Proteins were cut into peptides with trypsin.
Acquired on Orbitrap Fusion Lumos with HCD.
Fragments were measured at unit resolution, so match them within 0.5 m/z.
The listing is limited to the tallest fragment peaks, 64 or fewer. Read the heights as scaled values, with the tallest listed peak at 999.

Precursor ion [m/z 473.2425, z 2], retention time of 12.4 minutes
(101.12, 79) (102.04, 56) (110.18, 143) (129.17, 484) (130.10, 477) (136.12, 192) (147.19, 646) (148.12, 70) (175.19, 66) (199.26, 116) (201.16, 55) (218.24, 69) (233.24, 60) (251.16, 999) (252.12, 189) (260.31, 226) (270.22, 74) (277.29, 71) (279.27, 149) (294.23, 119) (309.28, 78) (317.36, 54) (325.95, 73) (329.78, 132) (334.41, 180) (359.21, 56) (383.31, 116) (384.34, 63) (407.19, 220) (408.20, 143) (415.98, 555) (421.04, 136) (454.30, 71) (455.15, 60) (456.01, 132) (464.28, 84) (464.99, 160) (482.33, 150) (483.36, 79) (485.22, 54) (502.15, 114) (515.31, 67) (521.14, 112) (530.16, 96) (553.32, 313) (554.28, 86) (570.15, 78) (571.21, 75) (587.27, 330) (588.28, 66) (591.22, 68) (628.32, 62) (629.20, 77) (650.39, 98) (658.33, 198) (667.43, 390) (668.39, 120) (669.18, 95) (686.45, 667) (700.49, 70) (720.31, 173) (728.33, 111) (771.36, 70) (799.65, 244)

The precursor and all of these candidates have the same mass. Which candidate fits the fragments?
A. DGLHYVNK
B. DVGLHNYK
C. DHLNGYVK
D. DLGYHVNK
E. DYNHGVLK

The answer is E.

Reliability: 99%
Interpreted peaks: [(147.19, "y1"), (260.31, "y2"), (359.21, "y3"), (553.32, "y5"), (277.29, "y5++"), (667.43, "y6"), (334.41, "y6++"), (415.98, "y7++"), (279.27, "b2"), (530.16, "b4"), (587.27, "b5"), (686.45, "b6"), (129.17, "y1-H2O"), (650.39, "y6-NH3"), (570.15, "b5-NH3"), (251.16, "a2"), (464.28, "parent-H2O++"), (110.18, "immonium H"), (136.12, "immonium Y"), (554.28, "y5 M+1"), (588.28, "b5 M+1")]